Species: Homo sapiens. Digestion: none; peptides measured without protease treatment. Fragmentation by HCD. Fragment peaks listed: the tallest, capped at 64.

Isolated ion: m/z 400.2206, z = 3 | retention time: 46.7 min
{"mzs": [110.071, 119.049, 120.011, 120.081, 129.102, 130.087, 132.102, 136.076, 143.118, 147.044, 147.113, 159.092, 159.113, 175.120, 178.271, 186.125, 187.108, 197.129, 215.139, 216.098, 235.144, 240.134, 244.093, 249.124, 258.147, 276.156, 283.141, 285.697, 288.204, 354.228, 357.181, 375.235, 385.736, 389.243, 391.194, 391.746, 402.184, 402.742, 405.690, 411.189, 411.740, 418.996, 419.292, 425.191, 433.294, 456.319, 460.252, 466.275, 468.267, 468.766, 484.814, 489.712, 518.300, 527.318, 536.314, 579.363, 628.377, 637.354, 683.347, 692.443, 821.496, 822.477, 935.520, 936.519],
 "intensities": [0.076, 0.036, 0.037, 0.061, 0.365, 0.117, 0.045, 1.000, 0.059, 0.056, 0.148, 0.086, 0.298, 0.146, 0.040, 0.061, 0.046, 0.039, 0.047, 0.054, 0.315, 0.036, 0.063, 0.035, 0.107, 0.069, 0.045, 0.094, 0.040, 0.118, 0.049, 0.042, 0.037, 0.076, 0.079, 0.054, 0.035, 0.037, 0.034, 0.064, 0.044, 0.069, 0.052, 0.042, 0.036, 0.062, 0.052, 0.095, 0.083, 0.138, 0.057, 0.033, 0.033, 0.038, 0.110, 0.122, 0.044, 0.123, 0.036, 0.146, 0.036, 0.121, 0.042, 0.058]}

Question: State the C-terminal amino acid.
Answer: The residue is lysine (K).

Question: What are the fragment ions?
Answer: 147.113 -> y1 +K | 276.156 -> y2 +E | 389.243 -> y3 +L | 536.314 -> y4 +F | 637.354 -> y5 +T | 822.477 -> y7 +GK | 411.740 -> y7++ | 936.519 -> y8 +N | 468.766 -> y8++ | 518.300 -> y9++ +V | 129.102 -> y1-H2O | 130.087 -> y1-NH3 | 258.147 -> y2-H2O | 402.742 -> y7-H2O++ | 460.252 -> y8-NH3++ | 235.144 -> a2 | 186.125 -> GK internal | 249.124 -> TF internal | 120.081 -> F immonium | 136.076 -> Y immonium

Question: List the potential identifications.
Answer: YVNGKTFLEK, high

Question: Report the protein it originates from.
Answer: Proteasome subunit alpha type-2 (PSMA2, P25787), residues 167 to 176.